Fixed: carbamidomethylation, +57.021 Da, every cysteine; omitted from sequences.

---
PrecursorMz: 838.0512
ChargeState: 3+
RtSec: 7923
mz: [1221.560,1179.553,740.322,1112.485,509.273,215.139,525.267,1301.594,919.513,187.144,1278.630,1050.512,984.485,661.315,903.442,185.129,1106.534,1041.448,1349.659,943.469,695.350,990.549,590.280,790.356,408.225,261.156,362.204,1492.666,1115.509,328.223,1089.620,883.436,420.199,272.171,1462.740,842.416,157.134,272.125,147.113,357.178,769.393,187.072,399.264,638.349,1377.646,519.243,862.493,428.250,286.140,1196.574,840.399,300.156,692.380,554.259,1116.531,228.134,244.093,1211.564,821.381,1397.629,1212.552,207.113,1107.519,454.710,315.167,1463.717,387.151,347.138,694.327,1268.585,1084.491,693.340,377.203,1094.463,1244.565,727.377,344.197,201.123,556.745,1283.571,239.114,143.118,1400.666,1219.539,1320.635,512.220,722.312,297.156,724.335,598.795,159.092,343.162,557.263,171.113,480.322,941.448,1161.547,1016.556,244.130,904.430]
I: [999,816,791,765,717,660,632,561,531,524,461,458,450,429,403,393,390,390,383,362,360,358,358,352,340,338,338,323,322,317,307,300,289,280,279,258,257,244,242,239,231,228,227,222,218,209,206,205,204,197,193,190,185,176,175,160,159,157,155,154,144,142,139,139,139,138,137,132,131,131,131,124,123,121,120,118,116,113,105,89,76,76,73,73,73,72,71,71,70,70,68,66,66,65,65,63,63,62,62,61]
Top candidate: HTSIN[Deamidated]GEVSDAVGEMTNMIYGSAK
Reliability: 0.95
Matched intensity: 33%
Source protein: Putative chemotaxis protein CheX (cheX, Q6MM24)
Location: 90-113
Neutral mass: 2511.132 Da
Peak annotations: 147.113 is y1, 201.123 is y2-NH3, 228.134 is internal-AVG, 239.114 is b2, 286.140 is internal-IN[Deamidated]G, 343.162 is internal-DAVG, 344.197 is y4-H2O, 347.138 is internal-MTN, 357.178 is internal-AVGE, 362.204 is y4, 420.199 is b8^2, 454.710 is b9-H2O^2, 512.220 is b10-H2O^2, 525.267 is y5, 554.259 is b5, 556.745 is b11^2, 638.349 is y6, 722.312 is b7-H2O, 740.322 is b7, 769.393 is y7, 821.381 is b8-H2O, 883.436 is y8, 984.485 is y9, 1041.448 is b10, 1084.491 is a11, 1094.463 is b11-H2O, 1112.485 is b11, 1115.509 is y10, 1211.564 is b12, 1244.565 is y11, 1268.585 is b13, 1283.571 is y12-H2O, 1301.594 is y12, 1397.629 is b14, 1400.666 is y13

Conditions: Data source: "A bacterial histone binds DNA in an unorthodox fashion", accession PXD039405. Sample details: organism: Bdellovibrio bacteriovorus; material: cells; extract: whole cell extract; method: Q Exactive, HCD, 120 min gradient. Digestion protease: trypsin. Which fragmentation method? HCD.